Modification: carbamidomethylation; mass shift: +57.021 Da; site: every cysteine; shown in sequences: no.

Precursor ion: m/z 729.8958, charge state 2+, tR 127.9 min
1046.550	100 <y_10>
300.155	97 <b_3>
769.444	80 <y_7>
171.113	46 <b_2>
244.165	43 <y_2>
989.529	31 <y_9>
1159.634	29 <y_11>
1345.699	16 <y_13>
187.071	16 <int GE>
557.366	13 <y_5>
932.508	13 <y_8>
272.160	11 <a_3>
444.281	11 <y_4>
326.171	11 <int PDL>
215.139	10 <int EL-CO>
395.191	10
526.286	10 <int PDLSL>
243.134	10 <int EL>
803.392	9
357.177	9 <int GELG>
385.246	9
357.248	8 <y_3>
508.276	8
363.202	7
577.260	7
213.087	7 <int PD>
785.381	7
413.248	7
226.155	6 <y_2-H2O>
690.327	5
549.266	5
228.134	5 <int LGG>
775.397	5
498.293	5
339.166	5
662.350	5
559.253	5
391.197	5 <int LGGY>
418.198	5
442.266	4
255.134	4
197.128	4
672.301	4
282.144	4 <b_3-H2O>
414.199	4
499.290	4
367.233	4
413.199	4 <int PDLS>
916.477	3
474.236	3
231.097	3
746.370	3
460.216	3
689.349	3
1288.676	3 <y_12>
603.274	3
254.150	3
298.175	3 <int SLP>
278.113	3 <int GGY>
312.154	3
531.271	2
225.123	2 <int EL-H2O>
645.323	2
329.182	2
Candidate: IGELGGYPDLSLPK
Match confidence: very strong
Formula: C67H107N15O21 | Error: +0.3 ppm | Share of listed intensity explained: 78% | Cleavages seen: 11 of 13 | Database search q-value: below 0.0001 | Species: Aquifex aeolicus | Neutral mass: 1457.777 Da

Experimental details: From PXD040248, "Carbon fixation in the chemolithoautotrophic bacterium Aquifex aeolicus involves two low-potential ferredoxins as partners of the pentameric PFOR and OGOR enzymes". The sample derives from Aquifex aeolicus. Recorded for this sample: strain: VF5; material: cells; medium: SME mineral medium with thiosulfate under H2/CO2; time: late exponential phase; extract: total protein extract (5% SDS), S-Trap digestion. The peptides result from digestion with trypsin. The instrument in this experiment was Q Exactive; ions were fragmented by HCD.